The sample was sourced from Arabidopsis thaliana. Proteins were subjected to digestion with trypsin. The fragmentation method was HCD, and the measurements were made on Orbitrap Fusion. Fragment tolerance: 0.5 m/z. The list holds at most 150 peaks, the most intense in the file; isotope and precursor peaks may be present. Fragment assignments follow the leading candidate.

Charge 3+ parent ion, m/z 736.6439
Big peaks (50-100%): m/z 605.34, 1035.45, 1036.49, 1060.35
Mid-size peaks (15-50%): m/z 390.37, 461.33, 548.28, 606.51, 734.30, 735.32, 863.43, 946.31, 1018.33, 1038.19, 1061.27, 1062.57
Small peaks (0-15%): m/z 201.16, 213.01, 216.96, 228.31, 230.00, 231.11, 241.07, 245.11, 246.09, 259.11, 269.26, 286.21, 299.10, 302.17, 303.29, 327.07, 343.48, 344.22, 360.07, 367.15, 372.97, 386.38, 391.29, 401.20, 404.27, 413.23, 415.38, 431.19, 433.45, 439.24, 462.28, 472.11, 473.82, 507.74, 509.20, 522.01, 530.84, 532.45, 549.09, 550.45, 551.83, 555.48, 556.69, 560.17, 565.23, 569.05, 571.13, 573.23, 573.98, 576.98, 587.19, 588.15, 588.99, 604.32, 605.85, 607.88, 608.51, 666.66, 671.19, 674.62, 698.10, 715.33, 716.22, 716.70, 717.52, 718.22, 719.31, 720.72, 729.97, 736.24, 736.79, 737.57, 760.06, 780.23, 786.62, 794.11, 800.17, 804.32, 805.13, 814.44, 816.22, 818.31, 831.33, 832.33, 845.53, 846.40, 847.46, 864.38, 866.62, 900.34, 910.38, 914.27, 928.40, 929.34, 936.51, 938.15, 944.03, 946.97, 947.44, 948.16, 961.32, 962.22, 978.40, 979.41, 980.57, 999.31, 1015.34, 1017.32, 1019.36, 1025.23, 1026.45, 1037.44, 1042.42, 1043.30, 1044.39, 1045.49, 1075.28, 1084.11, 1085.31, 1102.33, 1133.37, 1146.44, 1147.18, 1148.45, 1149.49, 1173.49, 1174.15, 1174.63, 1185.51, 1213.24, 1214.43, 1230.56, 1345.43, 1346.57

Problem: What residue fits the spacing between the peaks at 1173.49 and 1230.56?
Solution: A residue mass of 57.02, that of glycine (G), matches the observed gap of 57.07.

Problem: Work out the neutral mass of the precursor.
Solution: In daltons, 2206.910, from (m/z − 1.00728) × 3.

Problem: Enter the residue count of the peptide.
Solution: It contains 20 residues.

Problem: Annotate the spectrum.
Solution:
| m/z | ion |
|---|---|
| 390.37 | y3 |
| 461.33 | y4 |
| 548.28 | y5 |
| 605.34 | y6 |
| 734.30 | y7 |
| 863.43 | y8 |
| 978.40 | y9 |
| 1035.45 | y10 |
| 1148.45 | y11 |
| 831.33 | b7 |
| 946.31 | b8 |
| 1060.35 | b9 |
| 1173.49 | b10 |
| 1230.56 | b11 |
| 1017.32 | b19²⁺ |
| 928.40 | b8-H2O |
| 1042.42 | b9-H2O |
| 303.29 | y2 or y6²⁺ |
| 587.19 | b5 or b10²⁺ |
| 391.29 | y3 iso1 |
| 549.09 | y5 iso1 |
| 735.32 | y7 iso1 |
| 832.33 | b7 iso1 |
| 864.38 | y8 iso1 |
| 979.41 | y9 iso1 |
| 1036.49 | y10 iso1 |
| 1061.27 | b9 iso1 |
| 1149.49 | y11 iso1 |

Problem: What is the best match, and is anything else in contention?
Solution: VKDEDEDDNIGDEEGSASQR [high]

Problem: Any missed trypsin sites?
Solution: Yes: after K2 (1 in all).

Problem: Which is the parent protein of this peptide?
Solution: Cell division control protein 48 homolog C (CDC48C, Q9SS94), residues 73 to 92 (other genes whose proteins hold it: 3).

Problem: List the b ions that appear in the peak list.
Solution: b7, b8, b9, b10, b11 and b19.

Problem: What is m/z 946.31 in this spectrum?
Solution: Ion b8 is the peak at m/z 946.31: the first 8 residues (VKDEDEDD), charge 1+.